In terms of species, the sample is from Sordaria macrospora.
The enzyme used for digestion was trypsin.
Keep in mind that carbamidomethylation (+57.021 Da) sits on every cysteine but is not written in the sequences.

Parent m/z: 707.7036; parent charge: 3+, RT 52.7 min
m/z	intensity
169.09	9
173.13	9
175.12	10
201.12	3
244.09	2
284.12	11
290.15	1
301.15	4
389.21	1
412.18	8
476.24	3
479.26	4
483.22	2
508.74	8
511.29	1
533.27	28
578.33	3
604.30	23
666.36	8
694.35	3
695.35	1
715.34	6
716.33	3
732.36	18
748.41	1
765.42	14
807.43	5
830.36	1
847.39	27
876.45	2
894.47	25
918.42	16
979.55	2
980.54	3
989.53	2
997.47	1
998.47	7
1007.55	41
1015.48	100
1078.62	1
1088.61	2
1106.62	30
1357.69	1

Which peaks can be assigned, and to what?
175.12 → y1 +R
290.15 → y2 +D
389.21 → y3 +V
476.24 → y4 +S
533.27 → y5 +G
604.30 → y6 +A
732.36 → y7 +Q
847.39 → y8 +D
918.42 → y9 +A
1015.48 → y10 +P
201.12 → b2 +SI
666.36 → b6
765.42 → b7 +V
894.47 → b8 +E
1007.55 → b9 +L
1106.62 → b10 +V
715.34 → y7-NH3
830.36 → y8-NH3
997.47 → y10-H2O
511.29 → b5-H2O
748.41 → b7-NH3
876.45 → b8-H2O
1088.61 → b10-H2O
173.13 → a2
979.55 → a9
1078.62 → a10
244.09 → int DQ
284.12 → int PAD
412.18 → int PADQ
479.26 → int LHVE
483.22 → int PADQA

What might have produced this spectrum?
1) SINTLHVELVPADQAGSVDR, 99%

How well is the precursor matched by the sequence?
Calculation gives m/z 707.7027, hence an error of +1.3 ppm.

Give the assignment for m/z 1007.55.
Peak m/z 1007.55 -> b9: the first 9 residues (SINTLHVEL), charge 1+.

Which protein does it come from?
Uncharacterized protein (SMACR_03665, A0A8S8ZZV3), residues 48 to 67.

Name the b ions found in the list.
b2, b6, b7, b8, b9 and b10.